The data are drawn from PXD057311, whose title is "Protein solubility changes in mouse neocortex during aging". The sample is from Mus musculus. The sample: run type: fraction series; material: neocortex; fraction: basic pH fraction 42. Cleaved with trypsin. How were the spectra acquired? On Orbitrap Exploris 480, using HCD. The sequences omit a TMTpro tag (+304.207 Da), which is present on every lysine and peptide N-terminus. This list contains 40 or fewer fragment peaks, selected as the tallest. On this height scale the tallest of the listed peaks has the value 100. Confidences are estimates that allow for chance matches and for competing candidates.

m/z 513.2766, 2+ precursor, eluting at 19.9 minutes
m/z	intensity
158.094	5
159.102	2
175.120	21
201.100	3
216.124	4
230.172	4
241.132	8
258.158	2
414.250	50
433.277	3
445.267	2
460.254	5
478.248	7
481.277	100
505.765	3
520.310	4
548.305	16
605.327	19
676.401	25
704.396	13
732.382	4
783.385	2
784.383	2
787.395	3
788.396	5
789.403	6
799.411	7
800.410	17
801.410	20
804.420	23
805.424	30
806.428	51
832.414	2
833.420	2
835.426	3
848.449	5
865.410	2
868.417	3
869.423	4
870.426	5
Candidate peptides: {"GADGVM[Oxidation]R": 0.98}
Formula: C35[13C]7H73N11[15N]2O14S | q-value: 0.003 | Observed mass: 1024.539 Da | Order not fixed by the main ion series: G1-A2
Labelled peaks: 175.120 y1; 478.248 y4; 433.277 b2; 548.305 b3; 605.327 b4; 704.396 b5; 158.094 y1-NH3; 258.158 y2-CH4SO; 414.250 y4-CH4SO; 833.420 b6-H2O; 520.310 a3; 676.401 a5; 481.277 precursor-CH4SO++